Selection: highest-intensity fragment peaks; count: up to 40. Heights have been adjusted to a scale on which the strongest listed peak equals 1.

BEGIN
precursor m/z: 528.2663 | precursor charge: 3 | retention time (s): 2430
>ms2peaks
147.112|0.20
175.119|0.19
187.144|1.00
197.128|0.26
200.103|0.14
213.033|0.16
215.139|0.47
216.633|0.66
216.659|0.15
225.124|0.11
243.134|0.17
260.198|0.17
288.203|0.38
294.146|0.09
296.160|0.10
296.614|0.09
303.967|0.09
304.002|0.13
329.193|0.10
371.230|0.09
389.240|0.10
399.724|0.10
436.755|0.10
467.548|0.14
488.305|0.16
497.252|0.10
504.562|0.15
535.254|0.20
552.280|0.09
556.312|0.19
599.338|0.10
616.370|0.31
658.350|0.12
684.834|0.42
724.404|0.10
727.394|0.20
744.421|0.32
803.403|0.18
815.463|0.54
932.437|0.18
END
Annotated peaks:
175.119,y1 +R
288.203,y2 +L
803.403,y8
932.437,y9 +E
535.254,y10^2+ +H
684.834,y13^2+ +DAL
215.139,b2 +TL
197.128,b2-H2O
187.144,a2
Best candidate: TLDALHEGTGGQDLR
Match probability: 90%
Modified residues: none
Formula: C65H107N21O25
Calculated monoisotopic mass: 1581.7747 Da
Precursor mass error: +1.5 ppm
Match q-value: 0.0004
From protein: Epiplakin 1 (EPPK1, A0A3Q1LMV9)
Residues: 1868-1882

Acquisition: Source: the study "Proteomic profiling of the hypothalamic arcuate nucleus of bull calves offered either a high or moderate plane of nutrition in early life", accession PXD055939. This one is from Bos taurus. Recorded for this sample: material: hypothalamic arcuate nucleus. The digesting enzyme was trypsin. Measured on Q Exactive HF (HCD).